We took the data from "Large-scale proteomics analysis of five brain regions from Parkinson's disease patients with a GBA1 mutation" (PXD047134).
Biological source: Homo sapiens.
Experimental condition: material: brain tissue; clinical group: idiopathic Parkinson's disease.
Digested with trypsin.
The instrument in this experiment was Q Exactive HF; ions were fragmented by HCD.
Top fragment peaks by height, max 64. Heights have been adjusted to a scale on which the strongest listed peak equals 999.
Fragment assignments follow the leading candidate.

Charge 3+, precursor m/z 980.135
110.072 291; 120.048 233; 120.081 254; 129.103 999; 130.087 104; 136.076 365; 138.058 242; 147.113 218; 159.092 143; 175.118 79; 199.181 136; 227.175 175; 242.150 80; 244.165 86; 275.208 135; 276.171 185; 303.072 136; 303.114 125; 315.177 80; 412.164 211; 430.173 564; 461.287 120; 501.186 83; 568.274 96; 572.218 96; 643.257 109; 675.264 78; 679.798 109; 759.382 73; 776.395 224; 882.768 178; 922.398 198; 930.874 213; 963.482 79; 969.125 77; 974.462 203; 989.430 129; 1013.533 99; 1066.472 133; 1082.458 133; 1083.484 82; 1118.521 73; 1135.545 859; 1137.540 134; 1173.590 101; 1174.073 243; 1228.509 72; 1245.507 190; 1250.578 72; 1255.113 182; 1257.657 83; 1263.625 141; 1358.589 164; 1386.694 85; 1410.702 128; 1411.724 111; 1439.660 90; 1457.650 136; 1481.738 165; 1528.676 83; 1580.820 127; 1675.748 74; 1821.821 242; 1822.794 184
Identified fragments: y_1 = 147.113, y_2 = 275.208, y_3 = 461.287, y_6 = 776.395, y_9 = 1135.545, y_9(2+) = 568.274, y_10 = 1263.625, y_11 = 1410.702, y_12 = 1481.738, y_13 = 1580.820, y_20(2+) = 1173.590, y_21(2+) = 1255.113, y_22(3+) = 882.768, b_3 = 430.173, b_10 = 1245.507, b_11 = 1358.589, b_11(2+) = 679.798, b_12 = 1457.650, b_13 = 1528.676, b_14 = 1675.748, y_1-H2O = 129.103, y_1-NH3 = 130.087, y_6-NH3 = 759.382, y_9-NH3 = 1118.521, b_3-H2O = 412.164, b_12-H2O = 1439.660, precursor-NH3(3+) = 974.462, FK internal = 276.171, PFDGEE internal = 675.264, imm H = 110.072, imm F = 120.081, imm Y = 136.076, imm W = 159.092
Best hit: EYHYGNNFGYIVAFKPFDGEEWKK
Chance of being right: 0.99
Monoisotopic mass: 2937.3762 Da | Matched intensity: 64% | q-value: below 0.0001 | From protein: Contactin-1 (CNTN1, Q12860) | Position in protein: 733-756 | Species: Homo sapiens | Precursor neutral mass: 2937.383 Da